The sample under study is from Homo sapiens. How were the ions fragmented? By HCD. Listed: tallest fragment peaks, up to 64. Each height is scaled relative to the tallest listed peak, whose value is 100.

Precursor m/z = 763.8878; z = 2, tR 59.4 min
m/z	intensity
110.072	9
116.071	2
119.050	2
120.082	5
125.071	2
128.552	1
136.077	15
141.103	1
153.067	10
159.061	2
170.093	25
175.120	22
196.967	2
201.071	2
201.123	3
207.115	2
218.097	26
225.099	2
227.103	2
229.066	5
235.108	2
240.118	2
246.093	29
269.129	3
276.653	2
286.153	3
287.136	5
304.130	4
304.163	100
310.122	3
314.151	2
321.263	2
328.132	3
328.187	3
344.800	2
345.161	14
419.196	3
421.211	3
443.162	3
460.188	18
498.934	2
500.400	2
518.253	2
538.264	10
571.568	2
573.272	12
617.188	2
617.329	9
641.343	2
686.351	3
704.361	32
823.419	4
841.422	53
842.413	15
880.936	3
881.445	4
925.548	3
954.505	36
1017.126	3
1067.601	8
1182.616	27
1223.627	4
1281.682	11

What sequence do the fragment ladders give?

The 2+ precursor ion, m/z 763.8878, has neutral mass 1525.761 Da.

With water plus a proton (19.018) as the starting point, the y ladder from the C-terminus reads:
y1 175.120: +156.102 = R
y2 304.163: +129.043 = E
y3 419.196: +115.033 = D
y4 518.253: +99.057 = V
y5 617.329: +99.076 = V
y6 704.361: +87.032 = S
y7 841.422: +137.061 = H
y8 954.505: +113.083 = L/I
y9 1067.601: +113.096 = L/I
y10 1182.616: +115.015 = D
y11 1281.682: +99.066 = V
The last y ion falls 245.09 short of MH+, which corresponds to possibly M + N

The b series is read from the N-terminus and starts from a proton (1.007):
b2 246.093: +245.086 = possibly M + N
b3 345.161: +99.068 = V
b4 460.188: +115.027 = D
b5 573.272: +113.084 = L/I
b6 686.351: +113.079 = L/I
b7 823.419: +137.068 = H
b ion 1223.627: +400.208 = a stretch that the mass alone does not identify
How far from the last b ion to MH+ minus water? 285.13 = possibly E + R, or V + W

Reading, N- to C-terminus: [gap 245.086]VDLLHSVVDER (unresolved stretches are given as masses). L is written for L/I.

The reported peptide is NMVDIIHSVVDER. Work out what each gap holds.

Gap 245.086 -> NM (245.083)
Peptide mass: 1525.756 Da (calculated).

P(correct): 0.99
Annotation: y1 175.12, y2 304.16, y3 419.20, y4 518.25, y5 617.33, y6 704.36, y7 841.42, y7²⁺ 421.21, y8 954.51, y9 1067.60, y10 1182.62, y11 1281.68, y11²⁺ 641.34, b2 246.09, b3 345.16, b4 460.19, b5 573.27, b6 686.35, b7 823.42, b11 1223.63, y2-H2O 286.15, y2-NH3 287.14, b2-NH3 229.07, b3-NH3 328.13, b4-NH3 443.16, a2 218.10, int HS 225.10, int VDI 328.19, imm H 110.07